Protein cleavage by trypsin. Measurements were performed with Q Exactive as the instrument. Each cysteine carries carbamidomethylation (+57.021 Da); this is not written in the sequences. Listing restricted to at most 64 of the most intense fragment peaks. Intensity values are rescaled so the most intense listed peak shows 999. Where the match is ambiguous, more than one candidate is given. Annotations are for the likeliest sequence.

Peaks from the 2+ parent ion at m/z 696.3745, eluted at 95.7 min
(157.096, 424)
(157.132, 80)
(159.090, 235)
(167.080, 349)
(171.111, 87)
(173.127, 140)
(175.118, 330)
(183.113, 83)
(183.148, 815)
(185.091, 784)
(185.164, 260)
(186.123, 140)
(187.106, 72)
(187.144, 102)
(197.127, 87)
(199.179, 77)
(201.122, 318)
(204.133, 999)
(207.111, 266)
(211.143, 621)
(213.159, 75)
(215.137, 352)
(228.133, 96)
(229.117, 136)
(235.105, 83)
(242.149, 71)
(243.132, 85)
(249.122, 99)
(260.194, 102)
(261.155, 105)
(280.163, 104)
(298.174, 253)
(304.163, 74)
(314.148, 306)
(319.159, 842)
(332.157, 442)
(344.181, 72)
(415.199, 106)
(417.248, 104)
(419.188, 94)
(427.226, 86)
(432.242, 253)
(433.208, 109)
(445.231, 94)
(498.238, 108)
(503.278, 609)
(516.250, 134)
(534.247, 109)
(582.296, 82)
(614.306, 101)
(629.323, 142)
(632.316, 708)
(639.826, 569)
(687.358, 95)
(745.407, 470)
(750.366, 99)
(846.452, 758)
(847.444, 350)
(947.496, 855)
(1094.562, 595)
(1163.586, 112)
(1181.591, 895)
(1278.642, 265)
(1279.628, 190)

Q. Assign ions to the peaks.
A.
m/z 204.133: y2
m/z 319.159: y3
m/z 432.242: y4
m/z 503.278: y5
m/z 632.316: y6
m/z 745.407: y7
m/z 846.452: y8
m/z 947.496: y9
m/z 1094.562: y10
m/z 1181.591: y11
m/z 1278.642: y12
m/z 639.826: y12^2
m/z 211.143: b2
m/z 298.174: b3
m/z 186.123: y2-H2O
m/z 187.106: y2-NH3
m/z 614.306: y6-H2O
m/z 1163.586: y11-H2O
m/z 582.296: y11-H2O^2
m/z 280.163: b3-H2O
m/z 427.226: b4-H2O
m/z 629.323: b6-H2O
m/z 183.148: a2
m/z 687.358: p-H2O^2
m/z 157.096: internal PS-CO
m/z 167.080: internal PS-H2O
m/z 185.091: internal PS
m/z 187.144: internal TI-CO
m/z 197.127: internal TI-H2O
m/z 201.122: internal ID-CO
m/z 207.111: internal SF-CO
m/z 215.137: internal TI
m/z 229.117: internal ID
m/z 235.105: internal SF
m/z 243.132: internal IE
m/z 249.122: internal FT
m/z 314.148: internal PSF-H2O
m/z 332.157: internal PSF
m/z 344.181: internal TIE
m/z 433.208: internal PSFT
m/z 534.247: internal PSFTT

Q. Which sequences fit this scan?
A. LPSFTTIEAIDGK
Confidence: 99%

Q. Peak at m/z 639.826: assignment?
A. At m/z 639.826: y12^2, corresponding to the last 12 residues (PSFTTIEAIDGK), charge 2+.

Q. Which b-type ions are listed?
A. b2 and b3.

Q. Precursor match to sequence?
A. Compared with the calculated m/z (696.3745), the error amounts to 0.0 ppm.